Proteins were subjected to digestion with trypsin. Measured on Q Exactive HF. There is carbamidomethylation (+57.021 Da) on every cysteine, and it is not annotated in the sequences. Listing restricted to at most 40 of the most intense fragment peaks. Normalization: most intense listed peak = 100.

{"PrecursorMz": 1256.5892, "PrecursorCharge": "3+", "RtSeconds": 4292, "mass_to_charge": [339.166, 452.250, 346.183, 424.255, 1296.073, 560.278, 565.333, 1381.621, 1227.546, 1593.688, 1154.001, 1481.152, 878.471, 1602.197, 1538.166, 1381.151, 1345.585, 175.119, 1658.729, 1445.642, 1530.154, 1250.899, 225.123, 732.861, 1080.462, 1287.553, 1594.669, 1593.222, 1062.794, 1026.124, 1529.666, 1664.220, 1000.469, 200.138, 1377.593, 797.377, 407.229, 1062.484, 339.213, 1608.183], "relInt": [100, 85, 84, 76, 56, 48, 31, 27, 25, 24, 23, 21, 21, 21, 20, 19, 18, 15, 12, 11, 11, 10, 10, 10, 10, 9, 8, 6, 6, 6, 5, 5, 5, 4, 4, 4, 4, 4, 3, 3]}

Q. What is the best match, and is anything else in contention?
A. (-17.03)-QLNIIQNAEAVHFFCNYEESRGNYLVDVDGNR 99%

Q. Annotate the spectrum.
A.
175.119: y1
225.123: b2
339.166: b3
346.183: y3
424.255: a4
452.250: b4
560.278: y5
565.333: b5
732.861: y13++
797.377: y14++
878.471: b8
1000.469: y17++
1080.462: y18++
1154.001: y19++
1227.546: y20++
1250.899: parent-NH3+++
1287.553: y21-NH3++
1296.073: y21++
1345.585: y22++
1381.151: y23++
1445.642: y24++
1481.152: y25++
1529.666: y26-NH3++
1538.166: y26++
1593.222: y27-H2O++
1593.688: y27-NH3++
1602.197: y27++
1658.729: y28++